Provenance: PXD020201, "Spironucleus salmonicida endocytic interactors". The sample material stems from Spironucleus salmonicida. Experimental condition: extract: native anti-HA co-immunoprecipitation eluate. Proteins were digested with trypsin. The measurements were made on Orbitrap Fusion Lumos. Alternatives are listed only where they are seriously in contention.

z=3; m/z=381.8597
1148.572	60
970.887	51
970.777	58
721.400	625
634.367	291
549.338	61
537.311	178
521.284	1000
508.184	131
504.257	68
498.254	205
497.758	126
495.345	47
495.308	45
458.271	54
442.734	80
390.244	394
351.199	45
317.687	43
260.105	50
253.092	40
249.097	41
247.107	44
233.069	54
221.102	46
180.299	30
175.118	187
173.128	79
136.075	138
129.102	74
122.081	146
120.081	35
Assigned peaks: {"y1 +R": 175.118, "y3 +SK": 390.244, "y4 +M": 521.284, "y5 +I": 634.367, "y5(2+)": 317.687, "y6 +S": 721.400, "y7(2+) +Y": 442.734, "b2 +MQ": 260.105, "y4-17": 504.257, "y8-18(2+)": 497.758, "y8-17(2+)": 498.254, "imm Y": 136.075}
Hits:
1) MQYSIMSKR	firm, 99%
PTMs: none; Elemental formula: C48H82N14O14S2; Calculated mass: 1142.5576 Da; Precursor error: -0.3 ppm; Cleavages seen: 6 of 8; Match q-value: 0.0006; Source protein: glutamate--tRNA ligase (SS50377_11077, V6LYG6); Position in protein: 392-400; Protein's organism: Spironucleus salmonicida; Observed mass: 1142.557 Da